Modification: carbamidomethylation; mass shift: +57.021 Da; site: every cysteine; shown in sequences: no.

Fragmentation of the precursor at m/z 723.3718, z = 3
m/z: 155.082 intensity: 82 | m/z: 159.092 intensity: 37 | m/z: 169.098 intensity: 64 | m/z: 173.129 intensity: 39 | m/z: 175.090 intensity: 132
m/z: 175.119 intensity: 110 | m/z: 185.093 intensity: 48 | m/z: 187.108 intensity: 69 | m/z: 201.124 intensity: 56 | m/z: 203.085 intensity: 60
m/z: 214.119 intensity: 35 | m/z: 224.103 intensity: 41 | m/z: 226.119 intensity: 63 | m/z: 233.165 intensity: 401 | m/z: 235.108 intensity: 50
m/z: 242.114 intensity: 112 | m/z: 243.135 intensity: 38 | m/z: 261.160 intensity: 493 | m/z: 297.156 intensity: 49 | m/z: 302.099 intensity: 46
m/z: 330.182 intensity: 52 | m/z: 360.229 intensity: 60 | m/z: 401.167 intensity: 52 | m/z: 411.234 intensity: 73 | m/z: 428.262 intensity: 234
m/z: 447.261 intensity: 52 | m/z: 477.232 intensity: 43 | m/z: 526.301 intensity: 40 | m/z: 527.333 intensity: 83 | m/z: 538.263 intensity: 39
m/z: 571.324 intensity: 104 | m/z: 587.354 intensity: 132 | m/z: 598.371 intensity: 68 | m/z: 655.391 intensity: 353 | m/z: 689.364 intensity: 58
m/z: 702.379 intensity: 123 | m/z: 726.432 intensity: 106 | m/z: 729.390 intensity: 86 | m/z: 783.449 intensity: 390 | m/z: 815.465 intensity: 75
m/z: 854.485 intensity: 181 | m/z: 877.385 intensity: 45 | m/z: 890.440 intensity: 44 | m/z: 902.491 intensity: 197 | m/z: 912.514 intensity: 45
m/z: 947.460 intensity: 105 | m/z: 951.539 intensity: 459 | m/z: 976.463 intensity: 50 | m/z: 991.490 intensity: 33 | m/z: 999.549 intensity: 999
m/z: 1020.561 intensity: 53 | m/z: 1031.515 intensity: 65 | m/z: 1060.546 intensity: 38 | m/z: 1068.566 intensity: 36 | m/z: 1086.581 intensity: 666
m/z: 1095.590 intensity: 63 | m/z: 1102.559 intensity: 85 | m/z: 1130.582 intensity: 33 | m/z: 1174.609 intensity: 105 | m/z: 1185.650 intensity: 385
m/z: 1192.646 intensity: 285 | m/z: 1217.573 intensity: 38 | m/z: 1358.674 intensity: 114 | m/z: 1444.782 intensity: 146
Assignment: FSIEVGDEVPGSPAGAGAVPGVR
Estimated confidence: almost certain, 99%
Modifications: none
Chemical formula: C95H150N26O32
Calculated monoisotopic mass: 2167.0909 Da
Mass error: +1.2 ppm
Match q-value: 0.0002
Organism: Streptomyces rimosus
Stretches of unproven order: F1-S2, I3-E4, V5-V9, G11-S12, P20-V22
Fragment matches: y1 at 175.119 | y4 at 428.262 | y5 at 527.333 | y6 at 598.371 | y7 at 655.391 | y8 at 726.432 | y9 at 783.449 | y10 at 854.485 | y11 at 951.539 | y13 at 1095.590 | y14 at 1192.646 | b2 at 235.108 | b4 at 477.232 | b9 at 976.463 | b12 at 1217.573 | y4-NH3 at 411.234 | y12-H2O at 1020.561 | b3-H2O at 330.182 | internal PGS-H2O at 224.103 | internal PAG at 226.119 | internal PGS at 242.114 | internal PAGA at 297.156 | internal GDE at 302.099 | internal EVGD at 401.167

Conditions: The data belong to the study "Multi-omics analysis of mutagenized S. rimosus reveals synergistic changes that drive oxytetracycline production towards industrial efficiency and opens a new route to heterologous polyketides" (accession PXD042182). Source organism: Streptomyces rimosus subsp. rimosus. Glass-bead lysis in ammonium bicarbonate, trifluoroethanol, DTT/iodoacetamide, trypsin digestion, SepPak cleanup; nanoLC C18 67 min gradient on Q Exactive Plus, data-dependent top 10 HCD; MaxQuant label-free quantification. Digestion was done with trypsin. Charge deconvolution was applied to those fragments whose charge was readable.